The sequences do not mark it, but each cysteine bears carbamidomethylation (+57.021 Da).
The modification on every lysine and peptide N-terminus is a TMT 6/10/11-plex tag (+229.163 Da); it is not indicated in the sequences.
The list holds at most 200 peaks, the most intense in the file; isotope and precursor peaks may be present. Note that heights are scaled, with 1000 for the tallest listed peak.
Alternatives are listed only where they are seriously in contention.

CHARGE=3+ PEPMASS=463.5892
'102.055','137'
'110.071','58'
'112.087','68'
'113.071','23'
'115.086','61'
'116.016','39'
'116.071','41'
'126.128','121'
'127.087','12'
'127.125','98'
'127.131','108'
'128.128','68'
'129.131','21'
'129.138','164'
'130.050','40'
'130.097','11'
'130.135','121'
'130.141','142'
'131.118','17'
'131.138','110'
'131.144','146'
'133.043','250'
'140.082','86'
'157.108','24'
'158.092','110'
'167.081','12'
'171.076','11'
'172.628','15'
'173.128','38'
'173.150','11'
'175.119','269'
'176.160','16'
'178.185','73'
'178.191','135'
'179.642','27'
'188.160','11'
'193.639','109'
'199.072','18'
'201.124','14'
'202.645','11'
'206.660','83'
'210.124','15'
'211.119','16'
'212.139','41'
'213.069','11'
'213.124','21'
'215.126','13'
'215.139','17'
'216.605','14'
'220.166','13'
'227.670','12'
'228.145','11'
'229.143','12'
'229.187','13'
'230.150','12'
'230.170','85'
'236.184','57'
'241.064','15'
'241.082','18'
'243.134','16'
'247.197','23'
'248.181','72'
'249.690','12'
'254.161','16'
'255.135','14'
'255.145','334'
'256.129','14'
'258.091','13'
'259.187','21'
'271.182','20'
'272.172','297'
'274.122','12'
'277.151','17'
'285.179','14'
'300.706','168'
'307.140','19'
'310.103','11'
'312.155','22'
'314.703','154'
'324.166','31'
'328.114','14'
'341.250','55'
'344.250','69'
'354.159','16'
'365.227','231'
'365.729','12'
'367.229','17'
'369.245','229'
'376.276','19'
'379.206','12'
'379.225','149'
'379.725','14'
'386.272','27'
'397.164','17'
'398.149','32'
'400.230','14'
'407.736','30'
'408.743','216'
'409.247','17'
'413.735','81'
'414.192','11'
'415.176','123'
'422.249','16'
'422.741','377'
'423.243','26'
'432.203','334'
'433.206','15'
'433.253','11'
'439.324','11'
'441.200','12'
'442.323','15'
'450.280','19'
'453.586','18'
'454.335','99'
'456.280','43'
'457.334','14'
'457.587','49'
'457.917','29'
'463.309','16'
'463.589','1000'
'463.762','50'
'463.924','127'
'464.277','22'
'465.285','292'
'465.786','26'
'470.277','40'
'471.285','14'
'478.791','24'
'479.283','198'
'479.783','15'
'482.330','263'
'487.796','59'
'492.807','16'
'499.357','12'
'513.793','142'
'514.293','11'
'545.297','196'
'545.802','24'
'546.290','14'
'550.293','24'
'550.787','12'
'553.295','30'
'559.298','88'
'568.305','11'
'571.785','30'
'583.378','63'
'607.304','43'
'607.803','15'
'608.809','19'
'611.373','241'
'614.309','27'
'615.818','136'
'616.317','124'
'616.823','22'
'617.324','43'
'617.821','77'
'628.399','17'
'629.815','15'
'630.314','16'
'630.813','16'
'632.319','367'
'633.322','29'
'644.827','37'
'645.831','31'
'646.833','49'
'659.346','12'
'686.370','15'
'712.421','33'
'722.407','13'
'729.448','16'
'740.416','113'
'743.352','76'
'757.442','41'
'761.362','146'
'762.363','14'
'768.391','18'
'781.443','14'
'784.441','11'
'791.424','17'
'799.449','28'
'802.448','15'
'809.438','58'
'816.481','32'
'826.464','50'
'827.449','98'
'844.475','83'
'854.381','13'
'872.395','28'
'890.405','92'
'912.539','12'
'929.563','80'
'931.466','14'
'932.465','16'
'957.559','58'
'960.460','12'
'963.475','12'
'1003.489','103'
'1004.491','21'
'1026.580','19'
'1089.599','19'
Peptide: RLEESLCPR (0.99)
Modifications: only the fixed ones; Elemental formula: C55[13C]4H102N17[15N]O18S; Matched intensity: 62%; Bonds covered: 8 of 8; Organism: Homo sapiens; Measured neutral mass: 1387.746 Da; Residues the ladder does not order: none
Ion assignments: imm(E) (102.06), imm(R-NH3) (112.09), reporter (126.13), reporter (127.13), reporter (127.13), reporter (128.13), reporter (129.13), reporter (129.14), reporter (130.14), reporter (130.14), reporter (131.14), reporter (131.14), imm(C(cam)) (133.04), y1-H2O (157.11), y1-NH3 (158.09), SL-CO internal (173.13), y1 (175.12), b1(2+) (193.64), SL internal (201.12), LE-CO internal (215.14), y3(2+) (216.61), whole tag (230.17), LE internal (243.13), y2-H2O (254.16), y2-NH3 (255.15), CP internal (258.09), y2 (272.17), LC internal (274.12), b3(2+) (314.70), b4(2+) (379.23), b4(2+) iso1 (379.73), b1 (386.27), b5-H2O(2+) (413.74), y3-H2O (414.19), y3-NH3 (415.18), b5(2+) (422.74), b5(2+) iso1 (423.24), y3 (432.20), y3 iso1 (433.21), parent-H2O(3+) (457.59), parent-H2O(3+) iso1 (457.92), parent(3+) (463.59), parent(3+) iso1 (463.92), b6-H2O(2+) (470.28), b6(2+) (479.28), b6(2+) iso1 (479.78), b2-NH3 (482.33), b2 (499.36), b7-H2O(2+) (550.29), b7-NH3(2+) (550.79), b7(2+) (559.30), b3-NH3 (611.37), y5-H2O (614.31), b3 (628.40), y5 (632.32), y5 iso1 (633.32), a4 (729.45), b4-NH3 (740.42), y6-H2O (743.35), b4 (757.44), y6 (761.36), y6 iso1 (762.36), a5 (816.48), b5-H2O (826.46), b5-NH3 (827.45), b5 (844.48), y7-H2O (872.40), y7 (890.41), a6 (929.56), b6 (957.56), y8 (1003.49), y8 iso1 (1004.49)

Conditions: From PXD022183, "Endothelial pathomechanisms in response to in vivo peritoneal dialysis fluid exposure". Sample source (organism): Homo sapiens. Peptides were produced with trypsin as the protease. Acquisition: HCD on Q Exactive.